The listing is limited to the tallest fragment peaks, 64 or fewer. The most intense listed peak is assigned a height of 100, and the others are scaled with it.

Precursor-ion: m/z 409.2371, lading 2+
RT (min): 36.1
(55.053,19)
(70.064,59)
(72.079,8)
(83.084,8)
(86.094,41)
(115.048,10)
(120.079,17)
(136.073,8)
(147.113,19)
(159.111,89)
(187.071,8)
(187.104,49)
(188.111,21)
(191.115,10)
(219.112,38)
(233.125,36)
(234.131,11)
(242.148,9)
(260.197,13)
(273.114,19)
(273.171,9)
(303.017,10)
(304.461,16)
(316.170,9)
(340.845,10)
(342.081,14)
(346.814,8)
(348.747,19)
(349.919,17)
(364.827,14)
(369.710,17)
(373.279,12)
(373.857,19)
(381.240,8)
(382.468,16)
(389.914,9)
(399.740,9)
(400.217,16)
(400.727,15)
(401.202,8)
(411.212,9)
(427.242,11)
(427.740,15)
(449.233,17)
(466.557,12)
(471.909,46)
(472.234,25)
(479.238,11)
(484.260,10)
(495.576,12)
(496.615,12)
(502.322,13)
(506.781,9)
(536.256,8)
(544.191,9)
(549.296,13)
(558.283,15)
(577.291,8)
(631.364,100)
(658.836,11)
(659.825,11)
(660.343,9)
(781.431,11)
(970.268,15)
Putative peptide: SVEEILK [good, 95%]
Elemental formula: C36H64N8O13 | Precursor error: +0.4 ppm
Assignments:
  147.113 y1
  260.197 y2
  373.279 y3
  502.322 y4
  631.364 y5
  187.104 b2
  558.283 b5
  159.111 a2
  400.727 prec-NH3^2
  72.079 immonium V
  86.094 immonium L/I

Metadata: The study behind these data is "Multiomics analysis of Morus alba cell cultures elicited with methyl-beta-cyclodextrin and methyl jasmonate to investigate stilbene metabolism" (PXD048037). The sample comes from Morus alba. The proteins underwent trypsin digestion. The instrument was 6550 iFunnel Q-TOF LC/MS, and the fragmentation method was CID.